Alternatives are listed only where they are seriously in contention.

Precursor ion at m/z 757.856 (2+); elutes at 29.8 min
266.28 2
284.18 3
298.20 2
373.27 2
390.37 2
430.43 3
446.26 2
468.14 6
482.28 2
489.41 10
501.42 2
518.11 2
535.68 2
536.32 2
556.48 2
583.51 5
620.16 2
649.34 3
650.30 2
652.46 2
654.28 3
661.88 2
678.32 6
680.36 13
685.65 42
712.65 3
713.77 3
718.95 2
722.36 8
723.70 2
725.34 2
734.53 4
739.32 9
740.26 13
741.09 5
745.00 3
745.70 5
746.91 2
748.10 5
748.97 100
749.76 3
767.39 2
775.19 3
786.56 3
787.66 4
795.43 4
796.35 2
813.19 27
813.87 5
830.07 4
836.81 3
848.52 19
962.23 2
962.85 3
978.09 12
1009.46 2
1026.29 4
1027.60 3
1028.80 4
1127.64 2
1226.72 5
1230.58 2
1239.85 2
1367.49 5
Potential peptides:
* QC[+57.0215]TYNYPVSNLR: very strong
Modifications: carbamidomethylation on C2; Chemical formula: C65H99N19O21S; Theoretical neutral mass: 1513.6984 Da; Bond coverage: 5 of 11; Order not shown by the fragments: Q1-C2, Y4-N5, P7-V8, S9-R12
Assigned peaks: 373.27 [b3-NH3], 390.37 [b3], 489.41 [y4], 536.32 [b4-NH3], 649.34 [b5-H2O], 685.65 [y6], 748.97 [p-H2O^2], 813.19 [b6-NH3], 848.52 [y7], 1009.46 [b8-NH3], 1226.72 [y10]

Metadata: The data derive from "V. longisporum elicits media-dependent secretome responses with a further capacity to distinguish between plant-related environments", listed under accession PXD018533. Organism of origin: Verticillium longisporum. Cleavage enzyme: trypsin. Instrument: LTQ Orbitrap Velos; fragmentation: CID. Fragment tolerance: 0.5 m/z.